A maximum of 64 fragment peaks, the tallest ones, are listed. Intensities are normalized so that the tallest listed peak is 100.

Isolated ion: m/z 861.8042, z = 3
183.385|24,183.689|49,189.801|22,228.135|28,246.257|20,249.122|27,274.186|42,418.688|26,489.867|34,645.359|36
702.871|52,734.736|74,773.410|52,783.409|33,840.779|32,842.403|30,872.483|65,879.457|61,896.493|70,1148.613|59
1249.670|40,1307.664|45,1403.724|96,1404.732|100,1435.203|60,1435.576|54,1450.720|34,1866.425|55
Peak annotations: none
Peptide call: no reliable match
Measured neutral mass: 2582.391 Da

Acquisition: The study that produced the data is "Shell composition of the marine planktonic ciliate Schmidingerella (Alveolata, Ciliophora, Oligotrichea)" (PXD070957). Sample conditions: organism: Schmidingerella; strain: SPMC 176; material: shells; medium: artificial seawater with f/2 medium, fed Heterocapsa triquetra and Isochrysis galbana; extract: proteinase K then trypsin digest. Proteolysis: trypsin. These are HCD spectra acquired on Q Exactive.